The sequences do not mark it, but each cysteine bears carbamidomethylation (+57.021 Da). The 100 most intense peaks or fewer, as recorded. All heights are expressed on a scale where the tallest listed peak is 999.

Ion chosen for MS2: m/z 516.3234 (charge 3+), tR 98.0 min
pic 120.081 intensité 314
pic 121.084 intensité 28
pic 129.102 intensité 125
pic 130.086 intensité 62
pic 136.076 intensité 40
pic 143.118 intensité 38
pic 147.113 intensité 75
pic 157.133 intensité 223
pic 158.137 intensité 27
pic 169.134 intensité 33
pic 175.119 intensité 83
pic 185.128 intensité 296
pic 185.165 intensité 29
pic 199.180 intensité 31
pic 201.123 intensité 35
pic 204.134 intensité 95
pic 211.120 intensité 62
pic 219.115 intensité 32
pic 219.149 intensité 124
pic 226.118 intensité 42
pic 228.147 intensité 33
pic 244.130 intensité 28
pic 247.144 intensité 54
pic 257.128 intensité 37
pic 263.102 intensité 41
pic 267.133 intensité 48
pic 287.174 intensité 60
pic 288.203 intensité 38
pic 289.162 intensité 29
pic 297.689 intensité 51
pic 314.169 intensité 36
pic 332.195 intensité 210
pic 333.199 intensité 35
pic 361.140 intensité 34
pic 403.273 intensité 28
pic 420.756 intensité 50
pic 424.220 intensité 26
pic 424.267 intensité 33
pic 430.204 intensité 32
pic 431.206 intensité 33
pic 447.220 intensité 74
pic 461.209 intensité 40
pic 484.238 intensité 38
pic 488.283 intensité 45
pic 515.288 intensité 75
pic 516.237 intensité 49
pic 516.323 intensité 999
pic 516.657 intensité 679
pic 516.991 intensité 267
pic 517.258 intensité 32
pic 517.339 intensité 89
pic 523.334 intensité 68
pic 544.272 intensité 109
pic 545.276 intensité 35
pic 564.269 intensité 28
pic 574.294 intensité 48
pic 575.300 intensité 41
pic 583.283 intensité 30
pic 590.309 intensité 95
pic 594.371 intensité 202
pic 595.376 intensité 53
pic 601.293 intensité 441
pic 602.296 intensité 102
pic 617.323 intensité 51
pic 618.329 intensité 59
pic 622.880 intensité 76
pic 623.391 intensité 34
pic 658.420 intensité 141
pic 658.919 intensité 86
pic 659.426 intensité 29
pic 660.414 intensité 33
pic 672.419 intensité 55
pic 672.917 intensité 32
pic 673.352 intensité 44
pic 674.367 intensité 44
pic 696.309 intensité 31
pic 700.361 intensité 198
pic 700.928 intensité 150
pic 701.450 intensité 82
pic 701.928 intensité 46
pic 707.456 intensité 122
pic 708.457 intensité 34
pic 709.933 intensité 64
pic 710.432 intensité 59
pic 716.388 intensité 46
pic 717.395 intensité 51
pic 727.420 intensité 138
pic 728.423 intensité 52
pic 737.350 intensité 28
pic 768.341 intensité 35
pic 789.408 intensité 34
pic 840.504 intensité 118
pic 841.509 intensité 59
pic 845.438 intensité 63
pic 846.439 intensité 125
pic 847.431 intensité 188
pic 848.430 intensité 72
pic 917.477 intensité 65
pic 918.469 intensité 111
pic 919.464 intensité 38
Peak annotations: 147.113: y1 +K, 204.134: y2 +G, 727.420: y7, 840.504: y8 +I, 420.756: y8++, 660.414: y13++, 228.147: b2 +AR, 424.267: b4 +PV, 523.334: b5 +V, 594.371: b6 +A, 297.689: b6++, 707.456: b7 +I, 622.880: b12++, 672.419: b13++ +V, 700.928: b14++ +G, 129.102: y1-H2O, 130.086: y1-NH3, 211.120: b2-NH3, 516.323: precursor+++, 516.657: precursor+++ 13C, 516.991: precursor+++ 13C2, 595.376: b6 13C, 672.917: b13++ 13C, 708.457: b7 13C, 728.423: y7 13C, 841.509: y8 13C
ID: ARPVVAIIGRPNVGK, probability 99%
Modifications: none; Theoretical neutral mass: 1545.9467 Da; Precursor error: +1.1 ppm; Explained intensity: 41%; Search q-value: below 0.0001; Measured neutral mass: 1545.948 Da; Order not shown by the fragments: A1-R2, P3-V4, G9-N12
Likely also present: LAEVEAELR [z=2] - 175.119: y1, 185.128: b2, 288.203: y2, 314.169: b3, 488.283: y4, 617.323: y5, 845.438: y7

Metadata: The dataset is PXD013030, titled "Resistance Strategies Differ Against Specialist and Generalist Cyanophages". Sample conditions: organism: Synechococcus; treatment: uninfected. Enzyme: trypsin. Precursors were fragmented using HCD; instrument: Q Exactive.